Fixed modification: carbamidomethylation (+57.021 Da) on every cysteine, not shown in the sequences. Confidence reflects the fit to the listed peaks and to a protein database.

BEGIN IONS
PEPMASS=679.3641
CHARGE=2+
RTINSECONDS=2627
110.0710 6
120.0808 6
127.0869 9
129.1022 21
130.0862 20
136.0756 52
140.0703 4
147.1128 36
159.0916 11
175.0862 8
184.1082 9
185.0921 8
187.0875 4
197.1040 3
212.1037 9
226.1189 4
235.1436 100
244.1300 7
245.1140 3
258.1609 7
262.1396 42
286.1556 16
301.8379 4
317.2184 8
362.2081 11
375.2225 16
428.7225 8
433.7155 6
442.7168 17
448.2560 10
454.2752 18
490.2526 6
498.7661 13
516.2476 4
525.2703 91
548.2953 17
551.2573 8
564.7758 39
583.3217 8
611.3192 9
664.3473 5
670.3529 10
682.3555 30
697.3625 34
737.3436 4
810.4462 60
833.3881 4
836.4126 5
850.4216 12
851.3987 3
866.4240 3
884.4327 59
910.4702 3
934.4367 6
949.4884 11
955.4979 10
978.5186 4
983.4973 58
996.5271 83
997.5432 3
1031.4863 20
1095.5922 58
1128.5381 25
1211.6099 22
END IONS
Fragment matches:
y1+	147.1128
y3+	317.2184
y4+	454.2752
y5+	583.3217
y6+	697.3625
y7+	810.4462
y8+	996.5271
y8++	498.7661
y9+	1095.5922
b3+	362.2081
b10+	1211.6099
y1-H2O+	129.1022
y1-NH3+	130.0862
y8-H2O+	978.5186
y8-NH3++	490.2526
a2+	235.1436
int VW-CO	258.1609
int VW	286.1556
imm. H	110.0710
imm. Y	136.0756
imm. W	159.0916
What it could be: {"YVVWLNEHGIK": "99%"}
Chemical formula: C65H96N16O16
Cleavages seen: 8 of 10
Measured neutral mass: 1356.714 Da
Order not fixed by the main ion series: Y1-V2, G9-I10
Probably co-isolated: QTPPTSYFASMK, 2+, precursor 679.33. Ions: b5+ 525.2703, y7+ 833.3881, y8+ 934.4367, y9+ 1031.4863, y10+ 1128.5381

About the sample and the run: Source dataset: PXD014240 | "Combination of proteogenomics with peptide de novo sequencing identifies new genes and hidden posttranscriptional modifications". Sample species: Sordaria macrospora. Sample details: strain: R19027 (wild type); genotype: wild type; genome: PRJNA391581; material: mycelium; time: 7 days; medium: BMM liquid medium; method: trypsin digestion, pH 8. The digesting enzyme was trypsin.